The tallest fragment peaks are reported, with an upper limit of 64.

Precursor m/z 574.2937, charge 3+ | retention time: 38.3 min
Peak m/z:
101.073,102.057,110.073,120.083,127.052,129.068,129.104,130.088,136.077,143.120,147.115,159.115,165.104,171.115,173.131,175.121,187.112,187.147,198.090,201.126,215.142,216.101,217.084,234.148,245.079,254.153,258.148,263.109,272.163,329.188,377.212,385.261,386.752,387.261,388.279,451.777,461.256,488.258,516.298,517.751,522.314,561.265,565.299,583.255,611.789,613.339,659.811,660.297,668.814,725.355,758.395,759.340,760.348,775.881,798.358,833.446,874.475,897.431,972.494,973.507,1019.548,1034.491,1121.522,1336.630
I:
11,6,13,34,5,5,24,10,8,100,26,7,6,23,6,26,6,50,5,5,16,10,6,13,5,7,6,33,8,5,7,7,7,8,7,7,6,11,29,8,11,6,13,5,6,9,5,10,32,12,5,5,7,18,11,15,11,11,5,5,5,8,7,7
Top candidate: GITINTSHVEYETEK, high, 99%
Molecular formula: C74H117N19O28
Calculated mass: 1719.8315 Da
Matched intensity: 57%
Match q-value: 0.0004
Protein match: Elongation factor Tu (tuf, A0AAW9K4R7)
Location: 60-74
Observed mass: 1719.859 Da
Order taken from the database: G1-I2, E10-E12, T13-E14
Peak labels:
m/z 143.120: a2
m/z 187.147: IT-CO internal
m/z 668.814: y11^2+
m/z 147.115: y1
m/z 129.104: y1-H2O
m/z 171.115: b2
m/z 775.881: y13^2+
m/z 215.142: IT internal
m/z 110.073: imm H
m/z 725.355: y12^2+
m/z 897.431: y7
m/z 798.358: y6
m/z 216.101: NT internal
m/z 130.088: y1-NH3
m/z 660.297: y11-NH3^2+
m/z 272.163: b3
m/z 517.751: y8^2+
m/z 136.077: imm Y
m/z 1034.491: y8
m/z 377.212: y3
m/z 1121.522: y9
m/z 254.153: b3-H2O
m/z 1336.630: y11
m/z 611.789: y10^2+
m/z 102.057: imm E
m/z 258.148: y2-H2O
m/z 561.265: y9^2+
m/z 198.090: NT-H2O internal
m/z 329.188: TIN internal
m/z 659.811: y11-H2O^2+

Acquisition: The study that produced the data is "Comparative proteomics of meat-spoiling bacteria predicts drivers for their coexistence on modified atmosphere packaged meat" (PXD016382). Recorded for this sample: material: bacterial cells; medium: meat simulation medium; time: exponential growth phase. For digestion, trypsin was used. The spectra come from Q Exactive HF-X, and fragmentation was by HCD.